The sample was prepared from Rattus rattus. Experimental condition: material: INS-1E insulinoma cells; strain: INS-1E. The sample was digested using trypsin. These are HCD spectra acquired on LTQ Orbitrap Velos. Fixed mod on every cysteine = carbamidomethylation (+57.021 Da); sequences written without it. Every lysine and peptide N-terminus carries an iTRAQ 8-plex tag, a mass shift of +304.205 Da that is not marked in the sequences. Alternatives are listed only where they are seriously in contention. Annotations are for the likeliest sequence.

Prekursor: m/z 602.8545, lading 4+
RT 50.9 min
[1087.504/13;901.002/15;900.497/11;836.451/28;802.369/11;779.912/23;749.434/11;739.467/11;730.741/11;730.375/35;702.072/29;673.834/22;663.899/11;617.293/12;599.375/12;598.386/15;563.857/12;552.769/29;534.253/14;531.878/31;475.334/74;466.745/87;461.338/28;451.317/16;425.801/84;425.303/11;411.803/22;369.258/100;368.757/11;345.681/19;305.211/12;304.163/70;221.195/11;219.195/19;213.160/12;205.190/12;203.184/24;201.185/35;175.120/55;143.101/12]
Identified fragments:
- y1 +R, 175.120
- y2 +E, 304.163
- y4 +TE, 534.253
- y5 2+ +R, 345.681
- y7 2+ +LE, 466.745
- y9 2+ +GD, 552.769
- y10 2+ +E, 617.293
- y11 2+ +I, 673.834
- y12 2+ +I, 730.375
- y13 2+ +V, 779.912
- y14 2+ +L, 836.451
- b1 2+ +K, 369.258
- b2 2+ +L, 425.801
- b3 2+ +V, 475.334
- b4 2+ +I, 531.878
- y6-NH3, 802.369
- y9-NH3, 1087.504
- internal-LV, 213.160
- whole tag, 305.211
Call: KLVIIEGDLERTEER
Estimated probability: 0.99
Calculated monoisotopic mass: 2407.3896 Da | Precursor mass error: -0.3 ppm | Matched intensity: 68% | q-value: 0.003 | Measured neutral mass: 2407.389 Da | Order not fixed by the main ion series: G7-D8, L9-E10, T12-E13